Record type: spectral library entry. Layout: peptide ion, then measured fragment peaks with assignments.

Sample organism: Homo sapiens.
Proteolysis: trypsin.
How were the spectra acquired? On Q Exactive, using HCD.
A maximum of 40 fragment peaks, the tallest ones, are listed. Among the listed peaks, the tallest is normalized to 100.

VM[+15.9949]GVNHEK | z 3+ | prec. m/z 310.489
101.07	15	?
102.06	6	E immonium
110.07	25	H immonium
117.07	68	?
118.05	11	?
120.08	17	?
129.10	100	y1-H2O
130.09	19	y1-NH3
132.08	15	?
136.08	10	?
141.10	6	?
143.12	18	?
147.11	26	y1
157.10	6	?
166.09	33	?
167.09	7	?
175.12	17	?
178.09	50	?
182.08	7	?
185.09	6	?
195.09	14	?
197.17	6	?
219.11	17	a2
234.14	15	?
240.13	6	b3-CH4SO
242.19	9	?
247.11	14	b2
248.16	7	?
252.11	9	?
258.14	9	y2-H2O
264.13	12	y4^2+
265.12	95	?
276.16	5	y2
292.21	9	?
349.18	21	?
359.24	7	?
361.24	6	?
383.70	8	?
462.27	12	?
527.26	9	y4
Confidence in the match: high, 98%

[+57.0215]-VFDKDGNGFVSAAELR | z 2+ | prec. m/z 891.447
120.08	13	F immonium
129.10	100	a1
136.08	4	?
138.06	2	?
143.12	4	?
175.12	12	y1
204.09	2	?
226.12	6	?
244.13	8	int. DK
271.18	2	y2-NH3
276.17	46	a2
288.20	19	y2
304.17	12	b2
355.16	2	?
417.24	5	y3
419.19	12	b3
488.28	4	y4
559.32	4	y5
619.29	2	?
646.35	19	y6
662.31	10	b5
682.35	9	y13^2+
739.87	7	y14^2+
745.43	8	y7
813.40	8	y15^2+
833.38	6	b7
877.48	4	?
882.93	5	p-NH3^2+
893.50	2	?
949.51	13	y9
1063.54	4	y10
1120.58	26	y11
1131.55	5	?
1218.57	4	y12-NH3
1235.60	27	y12
1363.69	7	y13
1461.69	2	y14-NH3
1462.68	2	y14-NH3 M+1
1478.72	18	y14
1625.77	4	y15
Confidence in the match: fairly high, 85%

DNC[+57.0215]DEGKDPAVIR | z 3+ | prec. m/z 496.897
110.07	31	?
116.07	6	?
129.10	100	?
130.09	8	?
133.04	15	C(cam) immonium
143.05	7	?
143.12	13	?
147.11	8	?
169.10	9	int. PA
175.12	28	y1
185.06	26	?
186.12	17	int. GK
195.04	9	?
198.12	6	?
200.14	19	?
202.08	7	a2
204.13	8	?
209.10	7	?
212.07	10	b2-H2O
213.05	13	b2-NH3
213.12	67	?
230.08	17	b2
271.18	6	y2-NH3
276.06	9	int. C[+57.0215]D
278.18	21	y5^2+
282.07	8	?
285.16	11	?
288.20	18	y2
301.15	7	int. GKD
323.09	7	?
387.27	35	y3
412.18	9	?
430.20	7	int. DEGK
458.31	26	y4
483.77	8	y9-H2O^2+
550.29	7	y10^2+
555.36	87	y5
630.31	11	y11^2+
670.39	18	y6
917.29	8	b8-NH3
Confidence in the match: high, 99%

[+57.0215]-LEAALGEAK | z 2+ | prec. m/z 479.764
102.05	2	E immonium
129.10	8	y1-H2O
130.09	4	y1-NH3
143.12	100	a1
147.11	7	y1
177.03	1	?
185.16	2	?
187.07	2	int. GE
193.12	3	?
199.14	4	?
200.14	2	y2-H2O
201.09	1	int. EA
211.13	3	?
218.15	12	y2
227.14	7	?
251.07	5	?
255.13	6	?
258.11	2	int. GEA
262.14	1	?
272.12	2	int. EAA
272.16	21	a2
300.15	12	b2
307.09	2	?
326.17	3	?
329.14	1	?
329.18	2	y3-H2O
347.19	2	y3
371.19	6	b3
397.21	2	?
404.21	10	y4
414.24	1	a4
424.22	1	b4-H2O
442.23	4	b4
461.19	4	?
517.30	7	y5
588.33	9	y6
659.37	28	y7
770.41	3	y8-H2O
788.41	13	y8
800.41	2	?
Confidence in the match: fairly high, 85%